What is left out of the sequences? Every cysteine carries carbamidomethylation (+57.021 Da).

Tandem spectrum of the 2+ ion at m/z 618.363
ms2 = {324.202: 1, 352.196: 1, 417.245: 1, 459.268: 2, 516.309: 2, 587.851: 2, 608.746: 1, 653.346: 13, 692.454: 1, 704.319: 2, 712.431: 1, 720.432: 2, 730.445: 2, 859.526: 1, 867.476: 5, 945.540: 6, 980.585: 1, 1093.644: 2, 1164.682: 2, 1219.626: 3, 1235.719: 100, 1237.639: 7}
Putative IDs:
#1 AALLK(hib)HGLGNR: very likely, 90%
PTMs: hydroxyisobutyrylation on K5
Share of listed intensity explained: 79%
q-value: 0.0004
Source protein: Delta-aminolevulinic acid dehydratase (Alad, P10518)
Measured neutral mass: 1234.711 Da
Annotated peaks:
- 459.27: y4
- 653.35: y6
- 720.43: b6
- 867.48: y7
- 1093.64: y9
- 1164.68: y10
- 1235.72: prec

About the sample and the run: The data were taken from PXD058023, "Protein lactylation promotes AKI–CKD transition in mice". The sample was taken from Mus musculus. Recorded for this sample: material: kidney. The protein sample was treated with trypsin for digestion. Measurements were performed with timsTOF Pro as the instrument. Fragments with a clear isotope pattern were recalculated as singly charged ions.